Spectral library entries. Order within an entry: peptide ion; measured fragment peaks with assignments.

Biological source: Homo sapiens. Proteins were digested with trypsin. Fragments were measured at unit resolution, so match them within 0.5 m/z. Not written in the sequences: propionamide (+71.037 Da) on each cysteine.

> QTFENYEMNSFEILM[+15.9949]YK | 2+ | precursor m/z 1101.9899
1093.23; 999 (p-H2O 2+)
2167.52; 689
1420.46; 429 (y11)
1291.46; 318 (y10)
1160.37; 318 (y9)
766.18; 287 (b6-NH3)
570.26; 272 (y4)
1046.36; 217 (y8)
2120.91; 213
1697.50; 185 (y13)
1616.32; 176 (b13-NH3)
683.32; 175 (y5)
457.17; 173 (y3)
812.35; 170 (y6)
1583.54; 157 (y12)
1729.48; 141 (b14-NH3)
1355.99; 128
1026.23; 126 (b8-NH3)
1746.42; 121 (b14)
895.25; 120 (b7-NH3)
1227.18; 119 (b10-NH3)
1391.54; 108 (b11)
959.39; 105 (y7)
1598.60; 94
1633.26; 83 (b13)
1973.40; 81
1520.31; 80 (b12)
1826.64; 78 (y14)
1634.46; 76 (b13 isotope)
1139.30; 75 (b9-H2O)
1876.74; 73 (b15-NH3)
1090.39; 73
1711.40; 70
1402.49; 63 (y11-H2O)
1373.21; 61 (b11-H2O)
1615.57; 60 (b13-H2O)
1893.48; 60 (b15)
1028.48; 60 (y8-H2O)
1070.70; 56
1143.15; 56
Confidence: 0.99